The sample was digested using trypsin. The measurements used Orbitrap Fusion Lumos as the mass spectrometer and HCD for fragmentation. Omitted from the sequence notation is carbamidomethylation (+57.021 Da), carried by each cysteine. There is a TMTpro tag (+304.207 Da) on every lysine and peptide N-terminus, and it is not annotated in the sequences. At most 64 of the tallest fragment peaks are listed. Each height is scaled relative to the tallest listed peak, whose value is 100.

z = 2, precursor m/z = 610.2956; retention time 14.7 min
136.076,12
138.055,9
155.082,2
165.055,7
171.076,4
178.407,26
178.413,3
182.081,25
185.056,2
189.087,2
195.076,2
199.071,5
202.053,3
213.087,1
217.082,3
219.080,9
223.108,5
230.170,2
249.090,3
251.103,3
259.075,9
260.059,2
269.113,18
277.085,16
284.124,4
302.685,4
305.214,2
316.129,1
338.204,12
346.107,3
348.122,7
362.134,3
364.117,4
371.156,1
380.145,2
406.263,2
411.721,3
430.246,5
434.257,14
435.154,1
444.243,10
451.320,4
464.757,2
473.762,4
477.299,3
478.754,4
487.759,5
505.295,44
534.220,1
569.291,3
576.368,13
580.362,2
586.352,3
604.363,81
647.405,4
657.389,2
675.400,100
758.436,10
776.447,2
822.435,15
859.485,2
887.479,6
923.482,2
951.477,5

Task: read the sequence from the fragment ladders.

Precursor m/z 610.2956, charge 2+, neutral mass 1218.577 Da.

b series | from N-terminus | start H+ (1.007):
b1 434.257: +433.250 = E with the terminal +304.21
b2 505.295: +71.038 = A
b3 604.363: +99.068 = V
b4 675.400: +71.037 = A
b5 822.435: +147.035 = M(+15.99)
b6 951.477: +129.042 = E
Difference between MH+ less water and the last b ion: 250.10 = a gap that may be S + Y (this step gives no order)

The steps fix EAVAM[Oxidation]E[250.10], where a mass stands for residues that they leave open.

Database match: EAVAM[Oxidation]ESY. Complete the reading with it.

250.10 = SY (calculated 250.095)
The whole peptide comes to 1218.576 Da, against 1218.577 measured.

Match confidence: 0.99
Ions assigned:
136.08 imm. Y
182.08 y1
189.09 int. ES-CO
199.07 int. ES-H2O
217.08 int. ES
219.08 int. AM[Oxidation]
249.09 int. M[Oxidation]E-CO
251.10 y2-H2O
259.08 int. M[Oxidation]E-H2O
269.11 y2
277.09 int. M[Oxidation]E
305.21 whole tag
346.11 int. M[Oxidation]ES-H2O
348.12 int. AM[Oxidation]E
364.12 int. M[Oxidation]ES
380.15 y3-H2O
406.26 a1
434.26 b1
435.15 int. AM[Oxidation]ES
477.30 a2
505.30 b2
576.37 a3
586.35 b3-H2O
604.36 b3
647.41 a4
657.39 b4-H2O
675.40 b4
758.44 b5-CH4SO
822.44 b5
887.48 b6-CH4SO
923.48 a6
951.48 b6